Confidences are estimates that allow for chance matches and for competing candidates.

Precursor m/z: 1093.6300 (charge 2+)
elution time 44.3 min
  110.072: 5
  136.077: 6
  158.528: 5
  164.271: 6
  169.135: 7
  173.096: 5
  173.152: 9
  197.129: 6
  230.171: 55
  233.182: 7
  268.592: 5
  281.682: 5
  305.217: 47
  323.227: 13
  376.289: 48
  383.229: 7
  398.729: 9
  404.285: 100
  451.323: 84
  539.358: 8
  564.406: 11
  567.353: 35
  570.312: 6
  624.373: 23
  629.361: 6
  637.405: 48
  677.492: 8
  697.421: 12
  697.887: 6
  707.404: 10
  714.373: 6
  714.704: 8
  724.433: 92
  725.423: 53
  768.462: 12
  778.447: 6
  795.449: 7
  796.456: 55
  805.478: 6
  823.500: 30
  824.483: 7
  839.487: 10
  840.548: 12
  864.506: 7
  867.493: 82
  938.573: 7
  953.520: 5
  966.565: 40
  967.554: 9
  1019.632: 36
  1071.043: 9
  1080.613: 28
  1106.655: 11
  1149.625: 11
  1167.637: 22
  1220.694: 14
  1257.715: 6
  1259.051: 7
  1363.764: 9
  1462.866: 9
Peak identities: y1 +K(+304.21) (451.323) | y2 +W (637.405) | y3 +S (724.433) | y4 +V (823.500) | y6 +PV (1019.632) | y7 +S (1106.655) | y8 +N (1220.694) | b1 +(+304.21)-V (404.285) | b2 +Y (567.353) | b3 +G (624.373) | b4 +T (725.423) | b5 +A (796.456) | b6 +A (867.493) | b7 +V (966.565) | b8 +N (1080.613) | b9 +S (1167.637) | b11 +PV (1363.764) | y4-H2O (805.478) | b4-H2O (707.404) | b5-H2O (778.447) | b9-H2O (1149.625) | a1 (376.289) | a2 (539.358) | a4 (697.421) | a5 (768.462) | a7 (938.573) | internal-PV-CO (169.135) | internal-PV (197.129) | internal-SPVV (383.229) | Y immonium (136.077) | whole tag (305.217)
Candidates:
1) (+304.21)-VYGTAAVNSPVVSWK(+304.21), probability 0.99
Formula: C89[13C]14H162N20[15N]4O27
Calculated mass: 2185.2392 Da
Mass error: +2.8 ppm
Bonds covered: 13 of 14
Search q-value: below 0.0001
Organism: Mus musculus
Order not shown by the fragments: P10-V11

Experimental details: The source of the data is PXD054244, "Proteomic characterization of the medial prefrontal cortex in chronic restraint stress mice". The sample was prepared from Mus musculus. For digestion, trypsin was used. Measured on Orbitrap Fusion Lumos.